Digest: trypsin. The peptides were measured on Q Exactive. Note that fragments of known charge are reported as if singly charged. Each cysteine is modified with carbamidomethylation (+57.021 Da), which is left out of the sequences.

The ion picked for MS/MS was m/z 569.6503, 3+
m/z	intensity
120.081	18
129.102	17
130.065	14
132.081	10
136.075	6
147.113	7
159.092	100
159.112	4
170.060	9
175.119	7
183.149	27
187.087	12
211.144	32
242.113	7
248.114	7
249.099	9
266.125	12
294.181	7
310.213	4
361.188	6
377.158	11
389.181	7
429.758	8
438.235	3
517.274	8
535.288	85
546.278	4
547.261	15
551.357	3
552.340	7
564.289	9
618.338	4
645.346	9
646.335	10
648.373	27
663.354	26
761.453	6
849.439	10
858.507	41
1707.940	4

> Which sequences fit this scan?
1. QHQLGVWPLLPGSFK, almost certain, 99%

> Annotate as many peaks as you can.
147.113 [y1], 294.181 [y2], 438.235 [y4], 535.288 [y5], 648.373 [y6], 761.453 [y7], 858.507 [y8], 429.758 [y8 2+], 266.125 [b2], 564.289 [b5], 663.354 [b6], 849.439 [b7], 129.102 [y1-H2O], 517.274 [y5-H2O], 248.114 [b2-H2O], 249.099 [b2-NH3], 377.158 [b3-NH3], 546.278 [b5-H2O], 547.261 [b5-NH3], 645.346 [b6-H2O], 646.335 [b6-NH3], 183.149 [PL-CO internal], 211.144 [PL internal], 242.113 [PGS internal], 389.181 [PGSF internal], 120.081 [imm. F], 159.092 [imm. W]

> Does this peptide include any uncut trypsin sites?
Missed sites: 0.

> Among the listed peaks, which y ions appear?
y1, y2, y4, y5, y6, y7 and y8.

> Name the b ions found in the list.
b2, b5, b6 and b7.

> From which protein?
Coagulation factor V (F5, P12259), residues 1856 to 1870.